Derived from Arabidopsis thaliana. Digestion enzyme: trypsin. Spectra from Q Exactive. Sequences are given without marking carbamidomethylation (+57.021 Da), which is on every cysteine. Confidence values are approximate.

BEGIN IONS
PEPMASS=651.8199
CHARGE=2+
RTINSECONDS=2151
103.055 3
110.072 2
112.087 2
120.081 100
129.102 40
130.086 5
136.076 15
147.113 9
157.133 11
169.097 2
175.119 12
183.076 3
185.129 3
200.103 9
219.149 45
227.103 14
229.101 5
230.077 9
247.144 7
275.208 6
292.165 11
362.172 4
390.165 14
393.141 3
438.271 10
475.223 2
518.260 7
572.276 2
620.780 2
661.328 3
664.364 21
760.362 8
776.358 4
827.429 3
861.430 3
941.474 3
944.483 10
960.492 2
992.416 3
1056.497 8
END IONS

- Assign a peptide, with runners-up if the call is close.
  FVDNYPEYKK (0.99)

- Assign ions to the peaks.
  120.081 (imm F); 129.102 (y_1-H2O); 130.086 (y_1-NH3); 136.076 (imm Y); 147.113 (y_1); 219.149 (a_2); 227.103 (int(PE)); 230.077 (int(DN)); 247.144 (b_2); 275.208 (y_2); 292.165 (int(YK)); 362.172 (b_3); 390.165 (int(YPE)); 393.141 (int(DNY)); 438.271 (y_3); 518.260 (int(PEYK)); 664.364 (y_5); 827.429 (y_6); 941.474 (y_7); 1056.497 (y_8)

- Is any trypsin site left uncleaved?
  Yes: after K9 (1 in all).